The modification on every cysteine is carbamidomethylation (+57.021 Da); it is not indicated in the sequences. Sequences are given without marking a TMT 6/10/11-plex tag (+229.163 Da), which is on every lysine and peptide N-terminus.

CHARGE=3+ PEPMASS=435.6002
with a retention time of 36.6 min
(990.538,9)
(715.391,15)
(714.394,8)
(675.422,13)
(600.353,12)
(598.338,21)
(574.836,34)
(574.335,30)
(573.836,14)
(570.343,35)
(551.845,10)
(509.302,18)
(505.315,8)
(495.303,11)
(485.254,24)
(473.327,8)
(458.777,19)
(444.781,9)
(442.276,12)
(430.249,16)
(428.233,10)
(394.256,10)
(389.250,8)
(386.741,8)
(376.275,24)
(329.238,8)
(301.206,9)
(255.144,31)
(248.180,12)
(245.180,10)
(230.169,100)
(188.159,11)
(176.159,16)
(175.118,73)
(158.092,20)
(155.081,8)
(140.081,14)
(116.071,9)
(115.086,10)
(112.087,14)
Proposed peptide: AEKETLR [confident]
Precursor mass error: -5.9 ppm; Cleavages seen: 6 of 6; Protein match: CWF19-like protein 2 (Cwf19l2, Q8BG79); Location: 169-175; Order not fixed by the main ion series: none
Matched peaks:
mz,ion
112.087,Imm-R-NH3
158.092,y1-NH3
175.118,y1
230.169,tag ion
301.206,b1
389.250,y3
394.256,b3 2+
430.249,b2
458.777,b4 2+
509.302,b5 2+

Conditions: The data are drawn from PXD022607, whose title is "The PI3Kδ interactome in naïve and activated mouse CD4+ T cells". The sample material stems from Mus musculus. Sample details: material: CD4+ T cell blasts; extract: streptavidin affinity purification; mixed: p110δ-AviTag vs control pull-down, unstimulated vs TCR-stimulated. Protein cleavage by trypsin. MS/MS on Q Exactive Plus, fragmentation by HCD.